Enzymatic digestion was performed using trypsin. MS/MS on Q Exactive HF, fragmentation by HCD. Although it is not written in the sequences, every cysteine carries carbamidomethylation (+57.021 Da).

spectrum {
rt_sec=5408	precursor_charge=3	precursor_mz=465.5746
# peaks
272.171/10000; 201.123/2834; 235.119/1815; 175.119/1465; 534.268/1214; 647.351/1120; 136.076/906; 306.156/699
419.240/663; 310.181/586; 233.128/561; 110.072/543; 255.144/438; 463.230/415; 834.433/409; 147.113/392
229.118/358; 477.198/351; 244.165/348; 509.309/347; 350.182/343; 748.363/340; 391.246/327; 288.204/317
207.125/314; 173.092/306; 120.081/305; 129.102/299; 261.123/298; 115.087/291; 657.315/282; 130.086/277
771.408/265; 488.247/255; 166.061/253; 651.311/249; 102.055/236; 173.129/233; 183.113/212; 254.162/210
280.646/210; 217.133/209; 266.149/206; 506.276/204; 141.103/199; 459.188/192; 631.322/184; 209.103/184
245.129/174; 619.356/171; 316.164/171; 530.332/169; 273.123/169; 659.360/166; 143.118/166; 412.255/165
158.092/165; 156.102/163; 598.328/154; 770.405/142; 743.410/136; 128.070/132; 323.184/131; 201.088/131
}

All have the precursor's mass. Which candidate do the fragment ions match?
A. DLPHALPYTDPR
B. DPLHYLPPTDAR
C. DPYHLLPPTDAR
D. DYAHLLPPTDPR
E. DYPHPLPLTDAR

A - DLPHALPYTDPR. The number of matched b and y ions is 9 for A, 2 for B, 1 for C, 3 for D and 1 for E.

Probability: 99%
Fragment ions:
175.119 y1
272.171 y2
488.247 y4
651.311 y5
748.363 y6
229.118 b2
463.230 b4
534.268 b5
647.351 b6
158.092 y1-NH3
254.162 y2-H2O
255.144 y2-NH3
201.123 a2
506.276 a5
619.356 a6
207.125 internal PH-CO
209.103 internal HA
233.128 internal PY-CO
235.119 internal PH
261.123 internal PY
306.156 internal PHA
419.240 internal LPHA
477.198 internal PYTD
110.072 Imm-H
136.076 Imm-Y